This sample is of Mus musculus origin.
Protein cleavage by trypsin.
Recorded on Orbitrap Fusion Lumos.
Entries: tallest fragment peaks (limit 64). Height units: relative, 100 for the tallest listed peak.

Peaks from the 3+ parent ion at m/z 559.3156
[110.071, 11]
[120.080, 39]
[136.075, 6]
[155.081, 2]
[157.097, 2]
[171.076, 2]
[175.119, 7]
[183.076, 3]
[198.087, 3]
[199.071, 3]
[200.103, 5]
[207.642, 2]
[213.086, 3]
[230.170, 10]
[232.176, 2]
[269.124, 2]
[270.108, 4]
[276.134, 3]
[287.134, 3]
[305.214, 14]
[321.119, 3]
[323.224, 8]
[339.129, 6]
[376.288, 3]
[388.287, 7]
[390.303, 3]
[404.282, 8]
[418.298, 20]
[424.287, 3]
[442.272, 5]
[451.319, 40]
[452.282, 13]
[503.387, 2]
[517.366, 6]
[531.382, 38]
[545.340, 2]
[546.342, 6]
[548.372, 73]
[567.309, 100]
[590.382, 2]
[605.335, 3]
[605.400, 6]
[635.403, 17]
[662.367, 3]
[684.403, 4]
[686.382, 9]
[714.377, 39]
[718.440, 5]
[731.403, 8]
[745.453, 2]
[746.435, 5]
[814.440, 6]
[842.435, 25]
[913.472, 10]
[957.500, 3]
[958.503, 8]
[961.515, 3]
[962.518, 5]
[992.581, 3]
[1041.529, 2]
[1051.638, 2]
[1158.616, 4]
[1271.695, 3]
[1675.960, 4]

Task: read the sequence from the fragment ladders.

The precursor ion (m/z 559.3156, charge 3+) has a neutral mass of 1674.925 Da.

Reading from the C-terminal end, the y series starts at water plus a proton (19.018):
y1 451.319: +432.301 = K(+304.21)
y2 548.372: +97.053 = P
y3 635.403: +87.031 = S
From the last y ion up to MH+: 1040.53 = a gap of unknown composition

We read the b series from the N-terminus, starting from a proton (1.007):
b1 452.282: +451.275 = F with the terminal +304.21
b2 567.309: +115.027 = D
b3 714.377: +147.068 = F
b4 842.435: +128.058 = Q
b5 913.472: +71.037 = A
b6 1041.529: +128.057 = Q
From the last b ion to the whole peptide (MH+ - H2O): 616.39 = a gap of unknown composition

The matching peptide is [TMTpro]-FDFQAQSPK[TMTpro]; 1674.923 Da is its calculated mass.

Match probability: 0.99
Interpreted peaks: b2 567.309; y2 548.372; y1 451.319; b3 714.377; immonium F 120.080; b4 842.435; y3 635.403; whole tag 305.214; b1 452.282; b5 913.472; a3 686.382; a4 814.440; y4-NH3 746.435; int. QA 200.103; int. FQ 276.134; int. AQS 287.134; a1 424.287; int. AQS-H2O 269.124; y4-H2O 745.453; b6 1041.529